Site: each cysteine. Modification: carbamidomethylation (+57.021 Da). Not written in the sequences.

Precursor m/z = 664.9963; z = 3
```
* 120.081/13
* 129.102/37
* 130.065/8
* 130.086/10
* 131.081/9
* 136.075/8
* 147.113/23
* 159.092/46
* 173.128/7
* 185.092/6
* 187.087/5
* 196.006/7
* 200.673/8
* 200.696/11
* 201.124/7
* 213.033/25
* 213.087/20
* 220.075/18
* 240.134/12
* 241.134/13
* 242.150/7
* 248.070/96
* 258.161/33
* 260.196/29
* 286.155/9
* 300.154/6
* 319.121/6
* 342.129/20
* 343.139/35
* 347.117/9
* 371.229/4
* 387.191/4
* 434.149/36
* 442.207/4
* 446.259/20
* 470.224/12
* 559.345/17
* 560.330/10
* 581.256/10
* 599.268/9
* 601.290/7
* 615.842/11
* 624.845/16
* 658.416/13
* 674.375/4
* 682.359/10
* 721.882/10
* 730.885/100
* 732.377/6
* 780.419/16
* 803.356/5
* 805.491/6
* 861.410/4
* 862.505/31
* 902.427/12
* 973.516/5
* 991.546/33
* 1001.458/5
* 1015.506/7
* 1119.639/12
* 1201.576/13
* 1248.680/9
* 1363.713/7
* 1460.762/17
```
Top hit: SCWVPDEKEGFVLGEIK [very strong]
Molecular formula: C90H137N21O28S; Calculated mass: 1991.9663 Da; Mass error: +0.4 ppm; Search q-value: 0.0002; Measured neutral mass: 1991.967 Da; Stretches of unproven order: S1-C2, G10-F11, G14-E15
Ion assignments: imm(F) 120.081 | y1-H2O 129.102 | y1-NH3 130.086 | y1 147.113 | imm(W) 159.092 | int(PD-CO) 185.092 | int(PD) 213.087 | a2 220.075 | b2 248.070 | int(WV-CO) 258.161 | y2 260.196 | int(WV) 286.155 | int(LGE) 300.154 | int(CW-CO) 319.121 | int(PDE) 342.129 | int(CW) 347.117 | y3-H2O 371.229 | b3 434.149 | y4 446.259 | int(PDEK) 470.224 | y5 559.345 | int(PDEKE) 599.268 | y11-H2O++ 615.842 | y11++ 624.845 | y6 658.416 | y12++ 682.359 | y13-H2O++ 721.882 | y13++ 730.885 | y14++ 780.419 | y8 862.505 | y9 991.546 | y10 1119.639 | y11 1248.680 | y12 1363.713 | y13 1460.762

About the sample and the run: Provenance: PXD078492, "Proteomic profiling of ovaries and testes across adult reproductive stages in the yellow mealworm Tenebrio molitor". Sample: Tenebrio molitor. The sample: material: ovary; time: 1 days post-eclosion. Digest: trypsin. The instrument in this experiment was Q Exactive HF; ions were fragmented by HCD.